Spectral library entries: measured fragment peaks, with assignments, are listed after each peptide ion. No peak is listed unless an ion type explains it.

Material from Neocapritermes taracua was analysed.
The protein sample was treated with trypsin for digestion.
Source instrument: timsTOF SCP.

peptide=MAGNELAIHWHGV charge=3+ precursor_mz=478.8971
1303.642[100] y12
819.419[77] y7
635.295[75] y5
1232.604[71] y11
932.503[50] y8
312.163[47] y3
498.240[33] y4
372.147[21] internal-AGNE
574.281[20] internal-IHWH
1043.525[17] y9-H2O
598.255[4] b6-H2O
Probability correct: 99%

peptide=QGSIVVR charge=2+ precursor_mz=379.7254
373.251[100] y3
630.386[41] y6
573.368[39] y5
486.334[26] y4
274.185[19] y2
257.155[5] y2-NH3
612.382[3] y6-H2O
Probability correct: 99%

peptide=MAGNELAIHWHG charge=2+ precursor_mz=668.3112
1335.611[100] precursor
720.351[47] y6
536.229[39] y4
1204.573[33] y11
649.315[28] y5
1133.541[26] y10
833.433[25] y7
399.174[24] y3
503.184[16] b5
1076.519[10] y9
486.160[10] b5-NH3
324.143[9] internal-HW
374.146[8] b4
962.470[7] y8
301.114[7] internal-GNE
1187.549[6] y11-NH3
599.248[6] b6-NH3
670.280[6] b7-NH3
944.457[6] y8-H2O
475.189[5] a5
616.271[5] b6
322.183[5] internal-AIH
518.223[4] y4-H2O
1116.502[4] y10-NH3
588.273[4] a6
Probability correct: 99%